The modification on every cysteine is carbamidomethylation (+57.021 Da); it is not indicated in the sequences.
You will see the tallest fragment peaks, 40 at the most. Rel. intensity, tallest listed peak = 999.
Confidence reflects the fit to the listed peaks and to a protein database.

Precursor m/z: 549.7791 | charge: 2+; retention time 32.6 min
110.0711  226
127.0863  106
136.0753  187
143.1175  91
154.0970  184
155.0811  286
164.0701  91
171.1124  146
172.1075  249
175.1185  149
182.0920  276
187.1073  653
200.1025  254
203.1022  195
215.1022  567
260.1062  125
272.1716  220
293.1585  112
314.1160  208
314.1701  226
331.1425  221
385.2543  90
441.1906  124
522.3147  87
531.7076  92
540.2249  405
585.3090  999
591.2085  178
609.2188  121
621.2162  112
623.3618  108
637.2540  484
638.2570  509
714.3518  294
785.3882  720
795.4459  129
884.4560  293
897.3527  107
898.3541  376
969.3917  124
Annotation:
  175.1185 y1
  585.3090 y5
  293.1585 y5^2
  714.3518 y6
  785.3882 y7
  884.4560 y8
  215.1022 b2
  314.1701 b3
  187.1073 a2
Top candidate: DVVAEPQQGR
Estimated probability: 0.99
Monoisotopic mass: 1097.5465 Da | Mass error: -2.6 ppm | Matched intensity: 40% | Bond coverage: 5 of 9 | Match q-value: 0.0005 | Neutral mass: 1097.544 Da | Residues whose order the peaks leave open: D1-V2, P6-G9

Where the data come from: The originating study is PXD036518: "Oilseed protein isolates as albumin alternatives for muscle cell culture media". Conditions of this sample: organism: Brassica napus; material: rapeseed protein isolate; extract: alkaline extraction, acid precipitation, soluble at pH 7.2, ultrafiltration 3 kDa. The sample was digested using trypsin. Peptides were fragmented with HCD and the spectra were recorded on Orbitrap Exploris 480.